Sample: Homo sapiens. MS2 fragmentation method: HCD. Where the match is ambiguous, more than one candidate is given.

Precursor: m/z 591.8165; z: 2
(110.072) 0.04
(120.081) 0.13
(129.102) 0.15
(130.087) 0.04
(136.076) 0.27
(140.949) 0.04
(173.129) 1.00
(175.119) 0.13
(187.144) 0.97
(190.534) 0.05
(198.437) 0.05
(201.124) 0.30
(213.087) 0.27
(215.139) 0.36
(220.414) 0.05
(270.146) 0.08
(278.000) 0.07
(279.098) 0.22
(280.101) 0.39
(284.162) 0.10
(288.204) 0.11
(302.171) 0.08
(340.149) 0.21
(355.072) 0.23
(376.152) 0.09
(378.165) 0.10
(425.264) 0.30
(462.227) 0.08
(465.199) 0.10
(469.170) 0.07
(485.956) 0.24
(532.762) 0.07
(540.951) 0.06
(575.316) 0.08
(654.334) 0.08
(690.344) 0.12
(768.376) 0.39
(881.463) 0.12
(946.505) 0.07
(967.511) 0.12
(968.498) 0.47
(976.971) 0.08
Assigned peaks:
a(2): 187.144
y(8): 968.498
y(6): 768.376
b(2): 215.139
y(3): 425.264
y(1): 175.119
y(7): 881.463
y(2): 288.204
b(3)-H2O: 284.162
b(3): 302.171
y(5): 654.334
immonium H: 110.072
ID: TLSLNNN[+0.9840]HLR
Assignment confidence: fair, 65%
Next best: TLSLNN[+0.9840]NHLR (speculative, 30%)
The peaks do not settle the modification site.
Source protein: Leucine-rich repeat-containing protein 57 (LRRC57, Q8N9N7)
Protein positions: 89-98
Observed mass: 1181.618 Da